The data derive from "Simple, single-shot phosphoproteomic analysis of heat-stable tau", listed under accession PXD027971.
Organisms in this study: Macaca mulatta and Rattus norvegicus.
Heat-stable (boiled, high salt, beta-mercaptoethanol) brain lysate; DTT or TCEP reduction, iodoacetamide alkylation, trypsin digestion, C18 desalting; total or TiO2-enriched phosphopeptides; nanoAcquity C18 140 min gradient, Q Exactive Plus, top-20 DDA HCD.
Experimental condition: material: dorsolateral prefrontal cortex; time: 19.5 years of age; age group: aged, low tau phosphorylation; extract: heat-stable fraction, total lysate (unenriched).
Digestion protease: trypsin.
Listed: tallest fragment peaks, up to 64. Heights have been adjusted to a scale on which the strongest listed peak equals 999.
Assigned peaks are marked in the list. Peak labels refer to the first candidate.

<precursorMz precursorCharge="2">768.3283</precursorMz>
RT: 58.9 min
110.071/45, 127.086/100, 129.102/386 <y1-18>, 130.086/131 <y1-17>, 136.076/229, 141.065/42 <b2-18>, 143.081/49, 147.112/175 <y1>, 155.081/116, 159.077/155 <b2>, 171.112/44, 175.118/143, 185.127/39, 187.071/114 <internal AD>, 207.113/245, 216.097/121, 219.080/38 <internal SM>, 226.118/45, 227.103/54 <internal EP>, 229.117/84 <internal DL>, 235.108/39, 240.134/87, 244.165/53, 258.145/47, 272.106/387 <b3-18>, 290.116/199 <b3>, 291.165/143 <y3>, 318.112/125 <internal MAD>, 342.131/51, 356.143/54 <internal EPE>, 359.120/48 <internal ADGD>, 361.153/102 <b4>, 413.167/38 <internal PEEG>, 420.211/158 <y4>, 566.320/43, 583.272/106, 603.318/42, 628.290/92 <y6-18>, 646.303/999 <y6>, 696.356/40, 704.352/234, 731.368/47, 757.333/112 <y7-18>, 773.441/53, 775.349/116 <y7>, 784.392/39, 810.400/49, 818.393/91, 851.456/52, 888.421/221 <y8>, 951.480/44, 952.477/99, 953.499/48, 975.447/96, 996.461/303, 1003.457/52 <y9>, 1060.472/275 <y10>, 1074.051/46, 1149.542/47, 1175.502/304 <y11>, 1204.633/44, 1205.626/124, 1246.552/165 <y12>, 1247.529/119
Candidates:
* ASMADGDLEPEEGSK (confidence 99%)
Mods: none | Molecular formula: C61H98N16O28S | Calculated monoisotopic mass: 1534.6457 Da